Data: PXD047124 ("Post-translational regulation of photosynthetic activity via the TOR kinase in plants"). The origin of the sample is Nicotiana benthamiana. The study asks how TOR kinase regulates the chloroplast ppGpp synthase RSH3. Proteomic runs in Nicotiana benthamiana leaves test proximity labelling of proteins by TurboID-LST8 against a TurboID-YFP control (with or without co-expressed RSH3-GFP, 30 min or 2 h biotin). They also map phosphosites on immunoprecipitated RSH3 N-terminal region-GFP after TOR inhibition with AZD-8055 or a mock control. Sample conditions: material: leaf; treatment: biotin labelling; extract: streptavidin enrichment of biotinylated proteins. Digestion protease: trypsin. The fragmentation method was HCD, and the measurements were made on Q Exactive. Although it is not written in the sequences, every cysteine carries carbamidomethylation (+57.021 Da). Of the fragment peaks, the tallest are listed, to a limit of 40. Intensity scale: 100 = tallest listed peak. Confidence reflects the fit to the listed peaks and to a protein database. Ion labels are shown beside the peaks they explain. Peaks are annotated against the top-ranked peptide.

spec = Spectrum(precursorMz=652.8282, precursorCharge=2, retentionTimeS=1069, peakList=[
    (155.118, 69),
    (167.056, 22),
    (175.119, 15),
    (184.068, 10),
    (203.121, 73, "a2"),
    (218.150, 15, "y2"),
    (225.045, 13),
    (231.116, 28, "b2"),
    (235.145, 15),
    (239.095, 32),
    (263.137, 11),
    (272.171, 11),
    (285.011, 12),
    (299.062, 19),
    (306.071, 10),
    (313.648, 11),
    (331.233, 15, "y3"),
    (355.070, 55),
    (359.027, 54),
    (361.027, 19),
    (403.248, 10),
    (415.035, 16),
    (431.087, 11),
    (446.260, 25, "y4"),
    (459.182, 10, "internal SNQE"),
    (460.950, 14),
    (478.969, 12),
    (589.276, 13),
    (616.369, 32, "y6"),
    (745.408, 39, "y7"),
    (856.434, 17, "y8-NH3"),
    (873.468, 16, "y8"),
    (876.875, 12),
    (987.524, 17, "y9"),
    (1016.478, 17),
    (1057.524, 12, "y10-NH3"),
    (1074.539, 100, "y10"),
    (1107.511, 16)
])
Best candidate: VMSNQEAVDIAK (0.99)
Modifications: none | Precursor error: -1.8 ppm | Share of listed intensity explained: 44% | Bond coverage: 8 of 11 | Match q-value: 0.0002